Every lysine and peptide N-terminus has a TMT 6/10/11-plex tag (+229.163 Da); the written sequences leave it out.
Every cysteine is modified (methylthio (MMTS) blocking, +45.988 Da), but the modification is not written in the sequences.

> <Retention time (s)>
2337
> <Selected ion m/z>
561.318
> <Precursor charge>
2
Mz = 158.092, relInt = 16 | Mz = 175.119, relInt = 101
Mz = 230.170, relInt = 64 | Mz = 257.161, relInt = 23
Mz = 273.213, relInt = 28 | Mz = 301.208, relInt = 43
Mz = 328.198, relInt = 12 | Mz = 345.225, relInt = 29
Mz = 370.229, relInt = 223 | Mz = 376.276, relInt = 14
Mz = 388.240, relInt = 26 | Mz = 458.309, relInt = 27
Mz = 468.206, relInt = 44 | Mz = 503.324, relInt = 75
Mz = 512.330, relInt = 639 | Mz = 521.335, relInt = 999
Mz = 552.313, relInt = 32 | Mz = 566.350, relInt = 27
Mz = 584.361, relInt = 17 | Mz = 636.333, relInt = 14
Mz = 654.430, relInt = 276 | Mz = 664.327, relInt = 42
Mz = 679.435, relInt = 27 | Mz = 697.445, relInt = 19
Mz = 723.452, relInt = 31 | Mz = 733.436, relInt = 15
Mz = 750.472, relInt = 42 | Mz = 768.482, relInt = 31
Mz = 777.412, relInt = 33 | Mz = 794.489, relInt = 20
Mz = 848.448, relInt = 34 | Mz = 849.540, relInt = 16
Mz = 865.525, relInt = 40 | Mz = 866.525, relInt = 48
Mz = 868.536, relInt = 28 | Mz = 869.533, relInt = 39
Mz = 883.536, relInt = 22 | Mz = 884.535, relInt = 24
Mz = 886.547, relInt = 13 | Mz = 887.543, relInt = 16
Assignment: AS(ph)PVLAVR (0.99)
Modified residues: phosphorylation on S2
Formula: C44[13C]4H86N12[15N]O15P
Matched intensity: 56%
Bonds covered: 6 of 7
Protein match: Striated muscle-specific serine/threonine-protein kinase (Speg, Q62407)
Location: 2450-2457
Observed mass: 1120.621 Da
Explained peaks:
| m/z | ion |
|---|---|
| 512.330 | prec-H3PO4^2+ |
| 654.430 | y6 |
| 370.229 | b2-H3PO4 |
| 175.119 | y1 |
| 230.170 | tag ion |
| 468.206 | b2 |
| 301.208 | b1 |
| 664.327 | b4 |
| 750.472 | b6-H3PO4 |
| 848.448 | b6 |
| 777.412 | b5 |
| 552.313 | prec-H2O^2+ |
| 723.452 | y7-H3PO4 |
| 345.225 | y3 |
| 273.213 | a1 |
| 679.435 | b5-H3PO4 |
| 458.309 | y4 |
| 566.350 | b4-H3PO4 |
| 257.161 | y2-NH3 |
| 849.540 | b7-H3PO4 |
| 158.092 | y1-NH3 |
| 636.333 | a4 |
| 328.198 | y3-NH3 |

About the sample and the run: Organism: Mus musculus. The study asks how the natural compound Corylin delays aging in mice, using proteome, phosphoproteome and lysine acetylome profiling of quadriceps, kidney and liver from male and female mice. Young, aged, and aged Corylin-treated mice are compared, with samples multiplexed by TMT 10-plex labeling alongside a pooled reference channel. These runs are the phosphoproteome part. Sample conditions: strain: C57BL/6J; material: quadriceps muscle; extract: TiO2 phosphopeptide enrichment (acetyl-lysine flow-through); sex: male; mixed groups: young, aged, aged + Corylin, pooled reference. The sample was digested using trypsin. Acquisition was done on Orbitrap Fusion Lumos.